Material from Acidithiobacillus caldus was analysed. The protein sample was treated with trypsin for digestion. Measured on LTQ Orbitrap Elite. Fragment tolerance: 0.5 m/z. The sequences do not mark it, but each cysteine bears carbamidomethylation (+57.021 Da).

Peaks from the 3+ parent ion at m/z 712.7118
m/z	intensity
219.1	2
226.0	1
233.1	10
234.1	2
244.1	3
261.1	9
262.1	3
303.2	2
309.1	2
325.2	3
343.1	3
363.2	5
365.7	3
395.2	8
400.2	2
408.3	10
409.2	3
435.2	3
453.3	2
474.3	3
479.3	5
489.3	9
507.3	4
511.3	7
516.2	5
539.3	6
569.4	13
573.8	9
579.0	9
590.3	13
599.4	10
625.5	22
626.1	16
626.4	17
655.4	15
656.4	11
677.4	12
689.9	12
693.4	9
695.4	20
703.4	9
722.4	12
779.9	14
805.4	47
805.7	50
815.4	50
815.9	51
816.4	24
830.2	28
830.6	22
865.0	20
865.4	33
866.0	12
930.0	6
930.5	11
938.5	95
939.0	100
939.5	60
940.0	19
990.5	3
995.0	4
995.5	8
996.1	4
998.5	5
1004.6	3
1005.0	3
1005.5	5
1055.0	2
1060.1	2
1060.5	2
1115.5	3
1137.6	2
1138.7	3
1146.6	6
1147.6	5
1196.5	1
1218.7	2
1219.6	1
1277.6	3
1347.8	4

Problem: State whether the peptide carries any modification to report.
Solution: The answer is no.

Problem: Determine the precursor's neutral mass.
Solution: 2135.114 Da, obtained as 3 × (m/z − 1.00728).

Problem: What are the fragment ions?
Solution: 938.5 [y17(2+)]; 815.4 [y15(2+)]; 865.4 [y16(2+)]; 626.1 [y17(3+)]; 779.9 [y14(2+)]; 590.3 [y5]; 722.4 [y13(2+)]; 408.3 [b3]; 233.1 [a2]; 693.4 [b6]; 489.3 [y4]; 261.1 [b2]; 395.2 [y7(2+)]; 479.3 [a4]; 507.3 [b4]; 1347.8 [b12]; 995.0 [y18(2+)]; 409.2 [b3+i]; 303.2 [y2]; 1218.7 [b11]; 1219.6 [b11+i]

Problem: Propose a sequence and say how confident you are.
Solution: {"FLFVADAIRNAEAQTGERK": "confident, 99%"}

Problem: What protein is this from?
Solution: Ribulose bisphosphate carboxylase large chain (cbbL, A0A1E7YS71), residues 210 to 228.